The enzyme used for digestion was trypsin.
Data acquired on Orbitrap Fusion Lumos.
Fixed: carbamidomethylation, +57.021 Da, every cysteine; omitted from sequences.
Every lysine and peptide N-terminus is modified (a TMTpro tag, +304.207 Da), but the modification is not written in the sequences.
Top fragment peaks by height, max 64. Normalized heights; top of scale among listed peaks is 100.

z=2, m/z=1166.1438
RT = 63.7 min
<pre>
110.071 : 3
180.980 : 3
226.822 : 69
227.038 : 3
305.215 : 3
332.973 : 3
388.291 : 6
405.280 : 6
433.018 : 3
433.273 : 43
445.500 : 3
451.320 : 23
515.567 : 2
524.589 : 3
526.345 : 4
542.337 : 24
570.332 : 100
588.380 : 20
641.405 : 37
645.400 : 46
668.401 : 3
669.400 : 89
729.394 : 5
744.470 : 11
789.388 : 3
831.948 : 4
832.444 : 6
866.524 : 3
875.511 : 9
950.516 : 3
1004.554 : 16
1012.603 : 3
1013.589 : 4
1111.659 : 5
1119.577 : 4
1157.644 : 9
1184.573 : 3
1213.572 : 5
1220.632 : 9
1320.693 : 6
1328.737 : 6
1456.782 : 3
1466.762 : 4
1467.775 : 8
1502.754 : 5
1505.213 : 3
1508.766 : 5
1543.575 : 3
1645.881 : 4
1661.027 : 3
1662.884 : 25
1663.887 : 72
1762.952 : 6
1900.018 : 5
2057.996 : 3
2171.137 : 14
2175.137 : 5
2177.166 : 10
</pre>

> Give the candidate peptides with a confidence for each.
QHVPVFVTDEMVGHK [0.99]

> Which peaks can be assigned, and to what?
Imm-H (110.071), whole tag (305.215), a1 (405.280), b1 (433.273), y1 (451.320), a2 (542.337), b2 (570.332), y2 (588.380), a3 (641.405), y3 (645.400), b3 (669.400), y4 (744.470), y12(2+) (831.948), y12(2+) iso1 (832.444), y5 (875.511), y6 (1004.554), b7 (1111.659), y7 (1119.577), y8 (1220.632), b10 (1456.782), y10 (1466.762), y12 (1662.884)